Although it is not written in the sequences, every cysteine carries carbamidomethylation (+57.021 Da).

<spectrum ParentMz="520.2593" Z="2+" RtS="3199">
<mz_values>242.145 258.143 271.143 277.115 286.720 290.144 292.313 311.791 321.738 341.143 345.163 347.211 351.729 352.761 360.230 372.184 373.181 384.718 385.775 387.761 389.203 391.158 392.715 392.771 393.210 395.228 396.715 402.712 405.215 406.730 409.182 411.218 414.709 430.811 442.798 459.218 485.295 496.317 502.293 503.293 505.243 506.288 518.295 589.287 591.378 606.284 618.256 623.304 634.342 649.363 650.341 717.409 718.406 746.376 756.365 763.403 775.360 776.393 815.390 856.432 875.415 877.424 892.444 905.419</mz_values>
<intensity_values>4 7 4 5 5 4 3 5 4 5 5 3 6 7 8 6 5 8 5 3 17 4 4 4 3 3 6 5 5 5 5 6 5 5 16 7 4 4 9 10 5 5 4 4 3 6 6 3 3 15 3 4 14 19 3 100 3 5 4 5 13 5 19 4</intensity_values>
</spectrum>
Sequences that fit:
- FENFLVDR, 99%
Modified residues: none
Calculated monoisotopic mass: 1038.5134 Da
Bonds covered: 5 of 7
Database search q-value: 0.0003
Precursor neutral mass: 1038.504 Da
Residues whose order the peaks leave open: L5-V6, D7-R8
Peak identities: 277.115 = b(2) | 290.144 = y(2) | 372.184 = y(3)-NH3 | 391.158 = b(3) | 502.293 = y(4) | 649.363 = y(5) | 746.376 = y(6)-NH3 | 763.403 = y(6) | 875.415 = y(7)-NH3 | 892.444 = y(7)

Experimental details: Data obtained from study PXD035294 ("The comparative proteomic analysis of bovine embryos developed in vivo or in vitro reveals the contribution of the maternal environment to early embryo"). Sample from Bos taurus. The study compares the proteome of bovine embryos developed in vivo (recovered from superovulated, inseminated donors) with embryos produced in vitro, to assess the maternal contribution to early development. Pools of 4 grade-1 embryos at five stages (4-6 cell, 8-12 cell, morula, compact morula, blastocyst) were analysed by label-free quantitative nanoLC-MS/MS, with 3-4 pools per origin and stage. enzyme=trypsin. Spectra were acquired on timsTOF.